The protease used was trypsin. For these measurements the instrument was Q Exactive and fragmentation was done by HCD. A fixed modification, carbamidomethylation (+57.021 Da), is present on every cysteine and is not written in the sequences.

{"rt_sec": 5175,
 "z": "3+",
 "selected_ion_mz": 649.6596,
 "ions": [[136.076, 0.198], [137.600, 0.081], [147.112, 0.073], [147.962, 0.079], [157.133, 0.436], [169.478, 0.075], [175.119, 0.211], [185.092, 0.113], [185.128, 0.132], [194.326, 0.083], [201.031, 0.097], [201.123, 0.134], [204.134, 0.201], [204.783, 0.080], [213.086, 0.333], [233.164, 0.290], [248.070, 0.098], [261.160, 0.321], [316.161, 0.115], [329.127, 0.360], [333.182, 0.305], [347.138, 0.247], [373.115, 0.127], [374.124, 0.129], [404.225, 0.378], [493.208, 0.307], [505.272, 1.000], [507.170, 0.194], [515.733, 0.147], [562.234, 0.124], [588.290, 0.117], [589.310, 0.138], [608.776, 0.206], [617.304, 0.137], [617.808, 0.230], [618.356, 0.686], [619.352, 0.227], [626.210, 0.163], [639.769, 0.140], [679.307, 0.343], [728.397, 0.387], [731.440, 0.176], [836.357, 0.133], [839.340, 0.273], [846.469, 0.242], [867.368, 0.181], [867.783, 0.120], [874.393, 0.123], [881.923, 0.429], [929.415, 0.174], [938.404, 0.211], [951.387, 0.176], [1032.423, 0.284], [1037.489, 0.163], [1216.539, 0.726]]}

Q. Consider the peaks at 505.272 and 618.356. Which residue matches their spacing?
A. Peak-to-peak difference 113.084; matches leucine or isoleucine (L/I), residue mass 113.084.

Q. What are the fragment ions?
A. y1 175.119, y3 333.182, y4 404.225, y5 505.272, y6 618.356, y7 731.440, y8 846.469, y17++ 881.923, y17+++ 588.290, b2 185.128, b9 929.415, b10++ 515.733, b12 1216.539, b12++ 608.776, y3-NH3 316.161, a2 157.133

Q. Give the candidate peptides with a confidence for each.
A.
1) AIGEAKDEDTADILTAASR - confident, 99%